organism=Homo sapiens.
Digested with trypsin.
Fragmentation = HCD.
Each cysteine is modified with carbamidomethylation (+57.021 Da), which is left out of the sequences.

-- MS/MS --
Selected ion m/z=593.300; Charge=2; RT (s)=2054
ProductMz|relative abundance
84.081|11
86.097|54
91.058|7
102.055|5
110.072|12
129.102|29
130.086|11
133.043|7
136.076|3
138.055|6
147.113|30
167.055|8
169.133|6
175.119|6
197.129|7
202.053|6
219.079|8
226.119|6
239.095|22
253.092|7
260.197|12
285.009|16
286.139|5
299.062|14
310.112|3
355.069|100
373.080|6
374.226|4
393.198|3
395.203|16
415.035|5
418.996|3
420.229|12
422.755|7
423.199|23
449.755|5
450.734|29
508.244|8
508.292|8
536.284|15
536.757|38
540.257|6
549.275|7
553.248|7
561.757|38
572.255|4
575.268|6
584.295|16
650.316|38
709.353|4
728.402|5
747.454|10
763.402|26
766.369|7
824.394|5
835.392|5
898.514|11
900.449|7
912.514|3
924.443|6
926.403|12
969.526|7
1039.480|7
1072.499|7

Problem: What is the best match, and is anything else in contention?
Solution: IGDHITECLK
Estimated confidence: high
Not ruled out: n/a

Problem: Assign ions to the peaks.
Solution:
immonium K-NH3	84.081
immonium L/I	86.097
immonium E	102.055
immonium H	110.072
y1-H2O	129.102
y1-NH3	130.086
immonium C(cam)	133.043
y1	147.113
internal DH	253.092
y2	260.197
b3	286.139
internal GDH	310.112
a4	395.203
y3	420.229
b4	423.199
y7^2+	450.734
y8^2+	508.244
b5	536.284
y9^2+	536.757
y4	549.275
precursor-H2O^2+	584.295
y5	650.316
y6	763.402
b7	766.369
y7	900.449
b8	926.403
b9	1039.480
y9	1072.499

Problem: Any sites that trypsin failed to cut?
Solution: No, none.